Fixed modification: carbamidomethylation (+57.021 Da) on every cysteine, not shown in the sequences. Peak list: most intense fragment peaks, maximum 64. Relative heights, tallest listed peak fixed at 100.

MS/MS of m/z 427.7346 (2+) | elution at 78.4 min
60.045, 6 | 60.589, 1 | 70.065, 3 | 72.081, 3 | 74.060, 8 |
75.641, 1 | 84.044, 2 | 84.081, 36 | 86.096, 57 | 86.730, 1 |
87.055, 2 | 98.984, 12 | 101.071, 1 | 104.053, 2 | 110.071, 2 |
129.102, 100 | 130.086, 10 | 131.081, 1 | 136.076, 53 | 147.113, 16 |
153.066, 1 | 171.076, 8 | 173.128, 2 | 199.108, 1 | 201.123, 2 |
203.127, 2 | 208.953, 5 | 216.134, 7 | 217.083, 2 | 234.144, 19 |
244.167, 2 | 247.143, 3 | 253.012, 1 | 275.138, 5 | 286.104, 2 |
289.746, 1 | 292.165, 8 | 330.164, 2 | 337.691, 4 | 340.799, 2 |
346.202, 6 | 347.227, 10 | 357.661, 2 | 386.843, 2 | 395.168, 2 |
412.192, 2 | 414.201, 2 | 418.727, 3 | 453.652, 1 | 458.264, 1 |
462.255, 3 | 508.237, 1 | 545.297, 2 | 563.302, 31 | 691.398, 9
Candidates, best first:
* YKTDLSK (high, 99%)
PTMs: none
Elemental formula: C38H63N9O13
Theoretical neutral mass: 853.4545 Da
Precursor mass error: +0.1 ppm
Share of listed intensity explained: 85%
Cleavages seen: 6 of 6
Measured neutral mass: 853.455 Da
Residues whose order the peaks leave open: none
Assignments:
60.045 S immonium
74.060 T immonium
84.081 K-NH3 immonium
86.096 L/I immonium
129.102 y1-H2O+
130.086 y1-NH3+
136.076 Y immonium
147.113 y1+
173.128 int(LS-CO)
201.123 int(LS)
216.134 y2-H2O+
217.083 int(TD)
234.144 y2+
275.138 b2-NH3+
292.165 b2+
330.164 int(TDL)
337.691 y6-NH3++
346.202 y6++
347.227 y3+
418.727 precursor-H2O++
462.255 y4+
508.237 b4+
545.297 y5-H2O+
563.302 y5+
691.398 y6+

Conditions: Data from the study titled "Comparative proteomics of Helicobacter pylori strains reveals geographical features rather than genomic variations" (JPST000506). Protease for the digest: trypsin.